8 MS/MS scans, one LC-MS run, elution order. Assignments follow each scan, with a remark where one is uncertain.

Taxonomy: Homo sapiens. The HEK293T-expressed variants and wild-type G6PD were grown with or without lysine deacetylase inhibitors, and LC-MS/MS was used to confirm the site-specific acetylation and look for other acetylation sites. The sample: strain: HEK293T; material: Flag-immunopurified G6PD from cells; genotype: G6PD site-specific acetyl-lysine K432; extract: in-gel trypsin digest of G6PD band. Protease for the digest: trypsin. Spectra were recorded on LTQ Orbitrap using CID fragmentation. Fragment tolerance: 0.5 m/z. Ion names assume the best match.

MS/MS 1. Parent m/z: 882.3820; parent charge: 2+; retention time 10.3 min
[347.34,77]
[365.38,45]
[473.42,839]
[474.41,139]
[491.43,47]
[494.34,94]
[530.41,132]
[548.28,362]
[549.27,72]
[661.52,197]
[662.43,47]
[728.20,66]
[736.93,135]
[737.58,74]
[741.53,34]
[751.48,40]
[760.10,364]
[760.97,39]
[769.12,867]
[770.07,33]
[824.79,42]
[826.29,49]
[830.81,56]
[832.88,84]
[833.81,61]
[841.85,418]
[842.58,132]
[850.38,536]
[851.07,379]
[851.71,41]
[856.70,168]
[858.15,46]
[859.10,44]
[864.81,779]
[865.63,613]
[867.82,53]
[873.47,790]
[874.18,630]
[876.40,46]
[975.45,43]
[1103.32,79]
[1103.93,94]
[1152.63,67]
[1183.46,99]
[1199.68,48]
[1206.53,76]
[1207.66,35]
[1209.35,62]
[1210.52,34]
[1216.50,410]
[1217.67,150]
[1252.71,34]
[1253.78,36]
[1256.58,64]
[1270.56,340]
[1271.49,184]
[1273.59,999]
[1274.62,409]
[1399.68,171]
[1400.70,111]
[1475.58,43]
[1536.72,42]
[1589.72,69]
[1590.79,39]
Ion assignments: 491.43 y3; 548.28 y4; 661.52 y5; 876.40 y7; 1183.46 y9; 1270.56 y10; 1399.68 y11; 1536.72 y12; 769.12 y12(2+); 365.38 b3; 494.34 b4; 975.45 b8; 1103.32 b9; 1216.50 b10; 1273.59 b11; 1475.58 b12; 1589.72 b13; 530.41 y4-H2O; 1252.71 y10-H2O; 347.34 b3-H2O; 1256.58 b11-NH3; 873.47 prec-H2O(2+); 549.27 y4 M+1; 662.43 y5 M+1; 1217.67 b10 M+1; 1271.49 y10 M+1; 1274.62 b11 M+1; 1400.70 y11 M+1; 1590.79 b13 M+1
Interpretation: NIHESC[Carbamidomethyl]M[Oxidation]SQIGW[Oxidation]NR
Estimated confidence: 90%

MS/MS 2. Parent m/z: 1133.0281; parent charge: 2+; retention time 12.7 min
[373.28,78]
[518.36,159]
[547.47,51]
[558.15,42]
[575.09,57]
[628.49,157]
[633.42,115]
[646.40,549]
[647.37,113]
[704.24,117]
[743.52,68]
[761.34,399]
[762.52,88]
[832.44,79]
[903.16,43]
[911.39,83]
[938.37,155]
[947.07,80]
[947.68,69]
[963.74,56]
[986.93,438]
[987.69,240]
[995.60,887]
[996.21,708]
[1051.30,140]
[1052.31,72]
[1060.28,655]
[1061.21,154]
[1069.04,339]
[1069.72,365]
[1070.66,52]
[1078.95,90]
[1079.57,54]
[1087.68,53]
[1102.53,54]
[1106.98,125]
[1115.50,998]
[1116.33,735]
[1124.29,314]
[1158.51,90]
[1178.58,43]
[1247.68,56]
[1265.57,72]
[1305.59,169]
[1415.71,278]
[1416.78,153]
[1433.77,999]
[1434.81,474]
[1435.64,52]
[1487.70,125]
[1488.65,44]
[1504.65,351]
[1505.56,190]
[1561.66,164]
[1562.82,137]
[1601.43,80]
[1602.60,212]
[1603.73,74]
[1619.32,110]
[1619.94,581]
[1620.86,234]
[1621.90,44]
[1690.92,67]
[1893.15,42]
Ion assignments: 646.40 y5; 761.34 y6; 1178.58 y10; 1265.57 y11; 633.42 y11(2+); 1433.77 y13; 1561.66 y14; 947.07 y17(2+); 575.09 b5; 704.24 b6; 832.44 b7; 1087.68 b10; 1504.65 b14; 1619.94 b15; 995.60 b18(2+); 1060.28 b19(2+); 628.49 y5-H2O; 743.52 y6-H2O; 1247.68 y11-H2O; 1415.71 y13-H2O; 1487.70 b14-NH3; 1602.60 b15-NH3; 911.39 b8-H2O or y16(2+); 1124.29 prec-H2O(2+); 647.37 y5 M+1; 762.52 y6 M+1; 1416.78 y13-H2O M+1; 1434.81 y13 M+1; 1488.65 b14-NH3 M+1; 1505.56 b14 M+1; 1562.82 y14 M+1; 1603.73 b15-NH3 M+1; 1620.86 b15 M+1
Interpretation: C[Carbamidomethyl]LVAMEKPASTNSDDVRDEK
Estimated confidence: 99%

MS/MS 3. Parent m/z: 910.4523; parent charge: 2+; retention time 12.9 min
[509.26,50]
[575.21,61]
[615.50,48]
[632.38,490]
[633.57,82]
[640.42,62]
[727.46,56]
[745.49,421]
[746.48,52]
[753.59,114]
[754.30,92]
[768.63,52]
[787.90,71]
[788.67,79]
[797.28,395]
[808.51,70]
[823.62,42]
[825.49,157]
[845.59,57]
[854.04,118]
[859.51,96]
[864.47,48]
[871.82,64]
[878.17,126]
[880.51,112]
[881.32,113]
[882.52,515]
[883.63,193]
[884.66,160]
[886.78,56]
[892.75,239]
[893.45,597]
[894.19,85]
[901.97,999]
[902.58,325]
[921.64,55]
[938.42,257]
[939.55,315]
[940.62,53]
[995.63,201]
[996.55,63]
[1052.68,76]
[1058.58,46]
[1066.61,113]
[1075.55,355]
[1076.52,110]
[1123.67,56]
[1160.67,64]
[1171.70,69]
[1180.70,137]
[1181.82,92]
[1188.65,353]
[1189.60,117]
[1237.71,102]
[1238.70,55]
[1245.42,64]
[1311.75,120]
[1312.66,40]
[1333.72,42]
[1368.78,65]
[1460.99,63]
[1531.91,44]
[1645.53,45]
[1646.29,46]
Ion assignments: 575.21 y5; 632.38 y6; 745.49 y7; 882.52 y8; 995.63 y9; 1066.61 y10; 1180.70 y11; 1311.75 y12; 753.59 y13(2+); 797.28 y14(2+); 854.04 y15(2+); 509.26 b4; 640.42 b5; 754.30 b6; 825.49 b7; 938.42 b8; 1075.55 b9; 1188.65 b10; 1531.91 b14; 727.46 y7-H2O; 864.47 y8-H2O; 808.51 b7-NH3; 1058.58 b9-NH3; 1171.70 b10-NH3; 1160.67 a10; 633.57 y6 M+1; 746.48 y7 M+1; 883.63 y8 M+1; 996.55 y9 M+1; 1076.52 b9 M+1; 1181.82 y11 M+1; 1189.60 b10 M+1; 1312.66 y12 M+1
Interpretation: LNSH[Carbamidomethyl]MNALHLGSQANR
Estimated confidence: 70%

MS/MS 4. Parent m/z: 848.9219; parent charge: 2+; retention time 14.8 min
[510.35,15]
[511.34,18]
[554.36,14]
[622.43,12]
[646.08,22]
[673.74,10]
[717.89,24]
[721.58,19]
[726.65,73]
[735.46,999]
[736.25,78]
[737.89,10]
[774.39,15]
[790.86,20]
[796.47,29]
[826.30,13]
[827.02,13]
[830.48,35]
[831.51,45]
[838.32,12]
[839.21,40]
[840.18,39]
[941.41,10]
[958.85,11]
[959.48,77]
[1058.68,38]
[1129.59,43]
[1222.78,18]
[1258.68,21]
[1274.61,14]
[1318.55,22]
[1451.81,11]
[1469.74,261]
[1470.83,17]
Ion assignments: 796.47 y6; 959.48 y7; 1058.68 y8; 1129.59 y9; 1258.68 y10; 1469.74 y12; 735.46 y12(2+); 1318.55 b11; 1470.83 y12 M+1
Interpretation: VQPNEAVYTK[Carbamidomethyl]MMTK
Estimated confidence: 60%
Close rivals: VQPNEAVYTKM[Carbamidomethyl]MTK (prob. 10%)
The site of the modification is ambiguous.

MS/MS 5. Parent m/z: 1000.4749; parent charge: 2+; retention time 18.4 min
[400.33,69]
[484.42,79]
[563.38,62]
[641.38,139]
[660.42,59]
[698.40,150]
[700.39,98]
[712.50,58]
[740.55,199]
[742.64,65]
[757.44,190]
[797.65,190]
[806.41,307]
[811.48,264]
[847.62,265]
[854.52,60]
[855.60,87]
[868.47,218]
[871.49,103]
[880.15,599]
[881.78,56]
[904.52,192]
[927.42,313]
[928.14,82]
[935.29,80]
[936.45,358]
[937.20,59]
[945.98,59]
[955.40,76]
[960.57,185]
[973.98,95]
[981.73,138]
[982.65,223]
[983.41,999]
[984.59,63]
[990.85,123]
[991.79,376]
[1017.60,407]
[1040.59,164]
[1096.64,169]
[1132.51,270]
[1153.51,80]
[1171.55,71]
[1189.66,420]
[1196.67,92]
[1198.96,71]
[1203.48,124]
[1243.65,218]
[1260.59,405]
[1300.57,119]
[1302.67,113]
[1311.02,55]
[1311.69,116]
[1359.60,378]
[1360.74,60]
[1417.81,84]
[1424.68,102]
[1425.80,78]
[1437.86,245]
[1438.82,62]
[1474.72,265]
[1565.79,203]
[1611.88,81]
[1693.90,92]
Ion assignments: 563.38 y4; 757.44 y5; 904.52 y6; 1017.60 y7; 1132.51 y8; 1189.66 y9; 1260.59 y10; 1359.60 y11; 1474.72 y12; 1611.88 y13; 806.41 y13(2+); 880.15 y14(2+); 641.38 b5; 740.55 b6; 811.48 b7; 868.47 b8; 983.41 b9; 1096.64 b10; 1243.65 b11; 1437.86 b12; 1565.79 b13; 1693.90 b14; 847.62 b14(2+); 927.42 b15(2+); 1171.55 y9-H2O; 797.65 y13-H2O(2+); 712.50 a6; 991.79 prec-H2O(2+); 984.59 b9 M+1; 1360.74 y11 M+1; 1438.82 b12 M+1
Interpretation: LQFHDVAGDIFH[Carbamidomethyl]QQC[Carbamidomethyl]K
Estimated confidence: 70%

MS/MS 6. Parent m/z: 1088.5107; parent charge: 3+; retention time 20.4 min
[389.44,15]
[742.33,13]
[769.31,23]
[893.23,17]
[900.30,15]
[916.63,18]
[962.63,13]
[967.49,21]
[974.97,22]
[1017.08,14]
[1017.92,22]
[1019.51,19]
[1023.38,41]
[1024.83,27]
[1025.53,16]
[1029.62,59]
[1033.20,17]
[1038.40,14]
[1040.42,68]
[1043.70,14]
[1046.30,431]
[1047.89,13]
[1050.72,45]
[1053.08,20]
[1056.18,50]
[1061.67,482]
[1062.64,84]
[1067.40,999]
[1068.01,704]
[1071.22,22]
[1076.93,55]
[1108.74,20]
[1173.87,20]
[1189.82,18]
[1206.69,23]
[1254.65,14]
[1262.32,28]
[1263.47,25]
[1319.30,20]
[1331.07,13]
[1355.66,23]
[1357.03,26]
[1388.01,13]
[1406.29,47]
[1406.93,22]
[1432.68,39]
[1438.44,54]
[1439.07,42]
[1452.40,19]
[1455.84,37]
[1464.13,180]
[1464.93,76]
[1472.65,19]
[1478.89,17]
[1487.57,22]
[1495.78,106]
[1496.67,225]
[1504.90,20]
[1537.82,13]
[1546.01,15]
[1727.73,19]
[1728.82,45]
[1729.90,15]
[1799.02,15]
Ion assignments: 1061.67 y10; 769.31 y14(2+); 1076.93 y19(2+); 1355.66 b11; 1438.44 b25(2+); 1495.78 b26(2+); 1068.01 y19-H2O(2+); 1062.64 y10 M+1
Interpretation: DVM[Dioxidation]QNHLLQMLC[Carbamidomethyl]LVAM[Oxidation]EKPASTNSDDVR
Estimated confidence: 25%
Close rivals: DVM[Oxidation]QNHLLQM[Dioxidation]LC[Carbamidomethyl]LVAMEKPASTNSDDVR (prob. 5%); DVMQNHLLQM[Dioxidation]LC[Carbamidomethyl]LVAM[Oxidation]EKPASTNSDDVR (prob. 5%)
The site of the modification is ambiguous.

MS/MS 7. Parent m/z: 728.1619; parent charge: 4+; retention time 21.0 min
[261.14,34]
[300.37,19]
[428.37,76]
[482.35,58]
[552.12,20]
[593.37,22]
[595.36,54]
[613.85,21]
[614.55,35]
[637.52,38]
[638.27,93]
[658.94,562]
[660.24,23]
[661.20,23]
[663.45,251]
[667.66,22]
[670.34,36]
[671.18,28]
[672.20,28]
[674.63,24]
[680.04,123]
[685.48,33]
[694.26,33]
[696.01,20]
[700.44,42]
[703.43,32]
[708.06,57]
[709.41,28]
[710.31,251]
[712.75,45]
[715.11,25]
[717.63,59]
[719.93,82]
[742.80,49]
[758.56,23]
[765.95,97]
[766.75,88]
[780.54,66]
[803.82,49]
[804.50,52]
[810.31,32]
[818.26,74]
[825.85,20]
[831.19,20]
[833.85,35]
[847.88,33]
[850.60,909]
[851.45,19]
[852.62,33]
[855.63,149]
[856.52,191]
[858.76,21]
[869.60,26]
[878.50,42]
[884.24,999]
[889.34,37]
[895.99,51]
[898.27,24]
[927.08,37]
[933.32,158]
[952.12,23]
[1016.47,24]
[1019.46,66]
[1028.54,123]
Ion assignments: 482.35 y4; 595.36 y5; 758.56 y6; 855.63 y7; 710.31 y12(2+); 831.19 y14(2+); 952.12 y16(2+); 884.24 y22(3+); 933.32 y23(3+); 261.14 b2; 685.48 b6; 1028.54 b17(2+); 680.04 b17-H2O(3+)
Interpretation: IFTPLLH[Carbamidomethyl]QIELEKPKPIPYIYGSR
Estimated confidence: 60%
Close rivals: IFTPLLHQIE[Carbamidomethyl]LEKPKPIPYIYGSR (prob. 5%)
The site of the modification is ambiguous.

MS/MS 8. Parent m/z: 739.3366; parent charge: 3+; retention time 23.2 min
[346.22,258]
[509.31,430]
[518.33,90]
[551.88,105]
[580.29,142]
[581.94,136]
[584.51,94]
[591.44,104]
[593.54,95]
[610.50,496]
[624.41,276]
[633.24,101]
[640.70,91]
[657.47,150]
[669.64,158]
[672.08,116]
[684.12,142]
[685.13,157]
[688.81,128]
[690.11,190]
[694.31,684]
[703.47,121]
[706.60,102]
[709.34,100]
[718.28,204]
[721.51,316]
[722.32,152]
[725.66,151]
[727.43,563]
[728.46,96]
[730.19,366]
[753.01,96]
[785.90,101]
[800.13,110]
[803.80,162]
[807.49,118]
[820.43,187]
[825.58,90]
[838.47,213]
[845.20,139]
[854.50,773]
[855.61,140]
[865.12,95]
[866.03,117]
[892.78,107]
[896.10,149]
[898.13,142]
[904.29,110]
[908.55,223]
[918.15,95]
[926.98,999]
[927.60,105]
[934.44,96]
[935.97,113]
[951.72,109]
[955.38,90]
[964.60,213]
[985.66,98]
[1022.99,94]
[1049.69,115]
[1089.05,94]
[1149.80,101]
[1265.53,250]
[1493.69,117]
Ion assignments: 346.22 y3; 509.31 y4; 610.50 y5; 838.47 y7; 584.51 y10(2+); 892.78 y15(2+); 580.29 b5; 694.31 b6; 1265.53 b11; 633.24 b11(2+); 690.11 b12(2+); 1493.69 b13; 854.50 b15(2+); 935.97 b16(2+); 964.60 b17(2+); 820.43 y7-H2O; 753.01 y13-H2O(2+); 624.41 b11-H2O(2+); 926.98 b16-H2O(2+)
Interpretation: PGMFFNPEESELDLTYGNR
Estimated confidence: 99%